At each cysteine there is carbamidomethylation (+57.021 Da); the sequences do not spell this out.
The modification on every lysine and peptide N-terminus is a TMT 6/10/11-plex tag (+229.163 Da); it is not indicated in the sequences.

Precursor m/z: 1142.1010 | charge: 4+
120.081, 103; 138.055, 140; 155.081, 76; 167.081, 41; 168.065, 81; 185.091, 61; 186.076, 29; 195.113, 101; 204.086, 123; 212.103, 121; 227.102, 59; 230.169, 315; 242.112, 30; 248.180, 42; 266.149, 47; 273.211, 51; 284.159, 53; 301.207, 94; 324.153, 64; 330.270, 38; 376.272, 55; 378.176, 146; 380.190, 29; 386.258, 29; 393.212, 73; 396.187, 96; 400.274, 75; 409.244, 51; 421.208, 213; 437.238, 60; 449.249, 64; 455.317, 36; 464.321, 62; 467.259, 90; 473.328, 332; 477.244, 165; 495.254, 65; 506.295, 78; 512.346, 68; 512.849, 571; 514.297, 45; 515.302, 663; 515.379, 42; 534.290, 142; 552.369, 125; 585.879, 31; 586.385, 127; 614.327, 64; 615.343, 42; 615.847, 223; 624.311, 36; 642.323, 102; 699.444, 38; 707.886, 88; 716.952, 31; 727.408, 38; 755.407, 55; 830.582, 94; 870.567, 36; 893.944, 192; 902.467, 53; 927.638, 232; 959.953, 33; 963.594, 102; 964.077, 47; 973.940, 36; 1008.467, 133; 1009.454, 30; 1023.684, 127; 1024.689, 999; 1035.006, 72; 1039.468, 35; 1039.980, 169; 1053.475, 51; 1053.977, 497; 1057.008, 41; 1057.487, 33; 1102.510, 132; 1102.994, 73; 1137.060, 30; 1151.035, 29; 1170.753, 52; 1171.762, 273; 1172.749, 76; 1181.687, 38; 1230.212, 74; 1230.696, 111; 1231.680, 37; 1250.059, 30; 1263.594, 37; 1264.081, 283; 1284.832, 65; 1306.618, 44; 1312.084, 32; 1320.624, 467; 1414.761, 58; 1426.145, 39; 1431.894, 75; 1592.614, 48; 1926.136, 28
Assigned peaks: y1 +K at 376.272, y2 +P at 473.328, y3 +K at 830.582, y4 +P at 927.638, y4(2+) at 464.321, y5 +P at 1024.689, y5(2+) at 512.849, y6 +F at 1171.762, y6(2+) at 586.385, y7 +I at 1284.832, y8 +F at 1431.894, y14 at 1926.136, y14(2+) at 963.594, y18(2+) at 1181.687, y19(2+) +P at 1230.212, y27(3+) at 1231.680, b1 +A at 301.207, b2 +V at 400.274, b3 +D at 515.302, b7 at 1230.696, b7(2+) at 615.847, b9 +PS at 1414.761, b9(2+) at 707.886, b12(2+) +PCD at 893.944, b14(2+) +CC at 1053.977, b15(2+) +P at 1102.510, b16(2+) +P at 1151.035, b18(2+) +PE at 1264.081, b19(2+) +L at 1320.624, b22(2+) +PGG at 1426.145, y2-18 at 455.317, b19-17(2+) at 1312.084, a1 at 273.211, int(PG) at 155.081, int(PS-18) at 167.081, int(PS) at 185.091, int(PP) at 195.113, int(PGG) at 212.103, int(PE) at 227.102, int(GPS) at 242.112, int(PSV-18) at 266.149, int(PSV) at 284.159, int(PPE) at 324.153, int(PGGPS) at 396.187, int(PPPE) at 421.208, int(PPEL) at 437.238, int(PGGPSV) at 495.254, int(PPPEL) at 534.290, int(PPK) at 552.369, int(CKP) at 615.343, Imm-F at 120.081, cleaved tag at 230.169
Match: AVDPTCKPSPCDCCPPPELPGGPSVFIFPPKPK, 0.99
Molecular formula: C195[13C]16H330N44[15N]4O55S4; Calculated monoisotopic mass: 4564.3802 Da; Precursor mass error: -1.2 ppm; Intensity explained: 73%; Bonds covered: 21 of 32; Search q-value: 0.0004; Measured neutral mass: 4564.375 Da; Order not fixed by the main ion series: P4-C6, P8-S9, P10-D12, P17-E18, P20-G22, P23-V25

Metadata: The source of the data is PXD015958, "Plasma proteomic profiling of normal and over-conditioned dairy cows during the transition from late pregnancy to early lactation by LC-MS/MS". Source species: Bos taurus. Plasma proteins reduced (DTT), alkylated (IAA), acetone-precipitated, trypsin-digested, TMT 10plex labelled with a pooled internal standard (126); nano-LC C18 120 min gradient, Q Exactive Plus, positive mode, DDA Top8, HCD. Sample details: strain: Holstein; material: blood plasma. Enzyme: trypsin. MS/MS acquired on Q Exactive Plus.